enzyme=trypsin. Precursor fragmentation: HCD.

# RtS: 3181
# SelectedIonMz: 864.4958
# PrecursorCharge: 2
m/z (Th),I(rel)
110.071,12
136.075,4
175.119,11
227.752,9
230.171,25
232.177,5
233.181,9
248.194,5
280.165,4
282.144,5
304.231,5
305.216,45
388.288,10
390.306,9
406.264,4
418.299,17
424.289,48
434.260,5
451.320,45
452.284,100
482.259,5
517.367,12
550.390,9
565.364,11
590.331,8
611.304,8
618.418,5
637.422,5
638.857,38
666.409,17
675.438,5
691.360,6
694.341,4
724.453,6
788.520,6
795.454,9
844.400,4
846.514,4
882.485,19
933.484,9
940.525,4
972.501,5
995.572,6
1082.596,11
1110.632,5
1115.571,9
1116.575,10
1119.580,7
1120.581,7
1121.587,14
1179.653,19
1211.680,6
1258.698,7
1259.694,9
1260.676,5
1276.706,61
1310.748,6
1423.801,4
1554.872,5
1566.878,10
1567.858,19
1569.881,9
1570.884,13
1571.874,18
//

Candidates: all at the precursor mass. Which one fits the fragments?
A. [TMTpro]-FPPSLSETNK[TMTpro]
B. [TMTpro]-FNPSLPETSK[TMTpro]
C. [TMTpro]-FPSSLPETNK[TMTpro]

Answer A: [TMTpro]-FPPSLSETNK[TMTpro]. Matches (b and y ions) = 12 for A, 4 for B and 9 for C.

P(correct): 0.99
What each peak is: 282.144 = int PPS, 305.216 = intact tag, 424.289 = a1, 451.320 = y1, 452.284 = b1, 482.259 = int PPSLS, 565.364 = y2, 590.331 = y8^2, 611.304 = int PPSLSE, 638.857 = y9^2, 666.409 = y3, 795.454 = y4, 882.485 = y5, 995.572 = y6, 1082.596 = y7, 1179.653 = y8, 1258.698 = y9-18, 1259.694 = y9-18 iso1, 1276.706 = y9
Probable co-eluting peptide: [TMTpro]-IVTGLSESSVK[TMTpro] [z=2] - 517.367 = b2, 550.390 = y2, 618.418 = b3, 637.422 = y3, 675.438 = b4, 724.453 = y4, 788.520 = b5, 940.525 = y6, 1110.632 = y8, 1211.680 = y9, 1310.748 = y10